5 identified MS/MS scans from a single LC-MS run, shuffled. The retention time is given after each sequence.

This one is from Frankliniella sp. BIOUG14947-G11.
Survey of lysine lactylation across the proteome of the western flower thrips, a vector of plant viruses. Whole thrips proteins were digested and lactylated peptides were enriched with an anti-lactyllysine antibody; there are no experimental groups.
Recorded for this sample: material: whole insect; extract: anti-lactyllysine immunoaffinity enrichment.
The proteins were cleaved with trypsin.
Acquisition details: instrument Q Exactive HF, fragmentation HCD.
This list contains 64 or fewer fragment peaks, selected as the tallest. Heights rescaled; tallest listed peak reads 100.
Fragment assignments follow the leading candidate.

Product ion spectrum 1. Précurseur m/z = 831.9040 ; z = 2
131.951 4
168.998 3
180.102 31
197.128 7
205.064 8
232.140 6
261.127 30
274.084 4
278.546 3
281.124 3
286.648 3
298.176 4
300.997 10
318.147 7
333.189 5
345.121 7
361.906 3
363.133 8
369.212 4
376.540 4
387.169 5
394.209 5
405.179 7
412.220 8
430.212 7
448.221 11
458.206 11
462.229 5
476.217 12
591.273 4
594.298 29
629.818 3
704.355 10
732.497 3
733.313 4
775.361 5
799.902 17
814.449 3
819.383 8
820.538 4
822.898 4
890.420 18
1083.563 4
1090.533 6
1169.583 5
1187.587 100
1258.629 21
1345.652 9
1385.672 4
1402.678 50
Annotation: y(2) +GR at 232.14, y(3) +T at 333.19, y(4) +E at 462.23, y(5) +E at 591.27, y(6) +L at 704.36, y(7) +D at 819.38, y(8) +A at 890.42, y(9) +K(+72.02) at 1090.53, y(10) +P at 1187.59, y(10)^2 at 594.30, y(11) +A at 1258.63, y(11)^2 at 629.82, y(12) +S at 1345.65, y(13) +G at 1402.68, y(14)^2 +M(+15.99) at 775.36, b(2) +IM(+15.99) at 261.13, b(3) +G at 318.15, b(4) +S at 405.18, b(5) +A at 476.22, y(10)-H2O at 1169.58, b(2)-CH4SO at 197.13, b(4)-H2O at 387.17, b(5)-CH4SO at 412.22, b(5)-H2O at 458.21, a(5) at 448.22, precursor-CH4SO^2 at 799.90, precursor-H2O^2 at 822.90, int(M(+15.99)G) at 205.06, int(PK(+72.02)) at 298.18, int(M(+15.99)GSA) at 363.13, int(APK(+72.02)) at 369.21
Candidate: IM(+15.99)GSAPK(+72.02)ADLEETGR, probability 90%
Eluted at 34.2 min

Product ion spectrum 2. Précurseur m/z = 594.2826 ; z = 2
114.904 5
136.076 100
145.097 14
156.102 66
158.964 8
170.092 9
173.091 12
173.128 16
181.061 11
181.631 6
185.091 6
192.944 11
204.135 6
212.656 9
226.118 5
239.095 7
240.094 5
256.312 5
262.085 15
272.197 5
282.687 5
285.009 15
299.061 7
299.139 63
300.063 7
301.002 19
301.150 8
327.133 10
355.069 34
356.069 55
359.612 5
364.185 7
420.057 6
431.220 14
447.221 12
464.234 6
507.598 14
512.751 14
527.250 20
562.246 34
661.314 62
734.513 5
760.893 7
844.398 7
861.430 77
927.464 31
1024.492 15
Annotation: y(2) +GK at 204.14, y(4) +EN at 447.22, y(5) +D at 562.25, y(6) +V at 661.31, y(7) +K(+72.02) at 861.43, y(7)^2 at 431.22, y(8) +Y at 1024.49, y(8)^2 at 512.75, b(2) +YY at 327.13, b(3) +K(+72.02) at 527.25, y(3)-NH3 at 301.15, y(7)-NH3 at 844.40, a(2) at 299.14, int(YK(+72.02)) at 364.19, imm. Y at 136.08
Candidate: YYK(+72.02)VDENGK, probability 90%
Eluted at 24.1 min

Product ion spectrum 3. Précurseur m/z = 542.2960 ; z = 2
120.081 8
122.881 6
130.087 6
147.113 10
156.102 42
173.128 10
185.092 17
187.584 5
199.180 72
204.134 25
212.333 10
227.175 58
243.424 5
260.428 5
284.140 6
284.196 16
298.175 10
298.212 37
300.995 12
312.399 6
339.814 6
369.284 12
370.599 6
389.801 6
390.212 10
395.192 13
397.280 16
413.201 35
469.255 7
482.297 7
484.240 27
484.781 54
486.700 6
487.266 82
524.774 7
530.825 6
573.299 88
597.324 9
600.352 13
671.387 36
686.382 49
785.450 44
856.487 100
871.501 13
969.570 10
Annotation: y(1) +K at 147.11, y(2) +G at 204.13, y(3) +W at 390.21, y(4) +P at 487.27, y(5) +I at 600.35, y(6) +A at 671.39, y(7) +K(+72.02) at 871.50, y(8)^2 +P at 484.78, b(3) +DPK(+72.02) at 413.20, b(4) +A at 484.24, b(5) +I at 597.32, y(1)-NH3 at 130.09, y(4)-H2O at 469.26, b(3)-H2O at 395.19, a(2) at 185.09, int(PK(+72.02)AI) at 482.30
Candidate: DPK(+72.02)AIPWGK, probability 90%
Eluted at 46.2 min

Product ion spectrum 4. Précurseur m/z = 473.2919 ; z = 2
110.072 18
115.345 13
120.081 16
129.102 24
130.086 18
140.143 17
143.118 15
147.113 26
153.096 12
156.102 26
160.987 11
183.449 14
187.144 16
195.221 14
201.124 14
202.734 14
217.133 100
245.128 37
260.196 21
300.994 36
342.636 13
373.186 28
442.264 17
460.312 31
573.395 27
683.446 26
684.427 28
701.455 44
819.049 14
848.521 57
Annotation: y(1) +K at 147.11, y(2) +L at 260.20, y(3) +K(+72.02) at 460.31, y(4) +I at 573.40, y(5) +Q at 701.46, y(6) +F at 848.52, b(2) +PF at 245.13, b(3) +Q at 373.19, y(1)-H2O at 129.10, y(1)-NH3 at 130.09, y(5)-NH3 at 684.43, a(2) at 217.13, int(QIK(+72.02)) at 442.26, imm. F at 120.08
Candidate: PFQIK(+72.02)LK, probability 90%
Eluted at 43.2 min

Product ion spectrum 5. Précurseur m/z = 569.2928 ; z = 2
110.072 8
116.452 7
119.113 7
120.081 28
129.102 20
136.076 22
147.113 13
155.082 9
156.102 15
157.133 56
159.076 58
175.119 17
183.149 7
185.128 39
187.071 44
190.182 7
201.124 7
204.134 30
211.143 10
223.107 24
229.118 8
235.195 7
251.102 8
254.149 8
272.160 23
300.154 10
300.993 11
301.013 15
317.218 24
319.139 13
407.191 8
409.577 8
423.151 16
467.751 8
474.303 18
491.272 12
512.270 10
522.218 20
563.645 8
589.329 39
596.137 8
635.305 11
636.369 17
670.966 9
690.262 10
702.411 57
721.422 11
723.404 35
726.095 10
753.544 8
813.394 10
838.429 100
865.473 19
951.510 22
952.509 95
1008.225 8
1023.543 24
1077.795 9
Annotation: y(1) +K at 147.11, y(2) +G at 204.13, y(3) +I at 317.22, y(6) +GYV at 636.37, y(7) +S at 723.40, y(8) +D at 838.43, y(9) +I at 951.51, b(2) +DA at 187.07, b(3) +I at 300.15, y(1)-H2O at 129.10, y(9)-NH3^2 at 467.75, a(2) at 159.08, a(3) at 272.16, int(SGYV) at 407.19, int(DSGY) at 423.15, imm. Y at 136.08
Candidate: DAIDSGYVIGK, probability 99%
Eluted at 42.7 min